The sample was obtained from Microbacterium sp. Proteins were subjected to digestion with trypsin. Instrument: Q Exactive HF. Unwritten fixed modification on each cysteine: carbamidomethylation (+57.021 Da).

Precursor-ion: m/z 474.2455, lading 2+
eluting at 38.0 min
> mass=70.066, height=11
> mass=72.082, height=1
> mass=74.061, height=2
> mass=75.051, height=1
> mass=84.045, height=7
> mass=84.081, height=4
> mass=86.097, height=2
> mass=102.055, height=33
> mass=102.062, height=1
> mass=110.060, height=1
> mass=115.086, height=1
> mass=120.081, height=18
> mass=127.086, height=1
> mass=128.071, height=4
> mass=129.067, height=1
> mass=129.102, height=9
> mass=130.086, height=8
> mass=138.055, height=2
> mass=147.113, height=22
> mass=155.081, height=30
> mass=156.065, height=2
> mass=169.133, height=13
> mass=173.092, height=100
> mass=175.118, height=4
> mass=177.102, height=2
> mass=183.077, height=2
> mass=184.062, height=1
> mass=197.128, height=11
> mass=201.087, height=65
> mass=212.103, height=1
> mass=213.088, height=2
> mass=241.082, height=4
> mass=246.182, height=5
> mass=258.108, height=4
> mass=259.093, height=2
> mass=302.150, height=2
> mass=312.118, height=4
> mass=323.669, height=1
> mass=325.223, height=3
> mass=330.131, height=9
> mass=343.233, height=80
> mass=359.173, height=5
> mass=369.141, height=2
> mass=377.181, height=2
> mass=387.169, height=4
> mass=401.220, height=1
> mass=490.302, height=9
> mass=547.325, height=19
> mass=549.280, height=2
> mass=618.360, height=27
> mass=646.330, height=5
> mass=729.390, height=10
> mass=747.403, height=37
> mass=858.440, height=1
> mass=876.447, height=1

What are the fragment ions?
147.113 = y1+ +K | 246.182 = y2+ +V | 343.233 = y3+ +P | 490.302 = y4+ +F | 547.325 = y5+ +G | 618.360 = y6+ +A | 747.403 = y7+ +E | 876.447 = y8+ +E | 201.087 = b2+ +AE | 330.131 = b3+ +E | 129.102 = y1-H2O+ | 130.086 = y1-NH3+ | 325.223 = y3-H2O+ | 729.390 = y7-H2O+ | 858.440 = y8-H2O+ | 183.077 = b2-H2O+ | 312.118 = b3-H2O+ | 173.092 = a2+ | 129.067 = int. AG | 169.133 = int. PV-CO | 197.128 = int. PV | 241.082 = int. EE-H2O | 258.108 = int. EAG | 259.093 = int. EE | 302.150 = int. GFP | 401.220 = int. GFPV | 70.066 = immonium P | 72.082 = immonium V | 84.045 = immonium E-H2O | 84.081 = immonium K-NH3 | 102.055 = immonium E | 120.081 = immonium F

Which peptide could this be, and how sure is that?
AEEAGFPVK
How sure: 0.99

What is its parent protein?
Ketol-acid reductoisomerase (ilvC, A0ACD4B1R5, Microbacterium maritypicum), residues 58 to 66.

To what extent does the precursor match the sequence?
Taking 474.2453 as the calculated m/z, the error equals +0.5 ppm.

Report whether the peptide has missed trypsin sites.
Missed sites: 0.

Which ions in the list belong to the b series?
b2 and b3.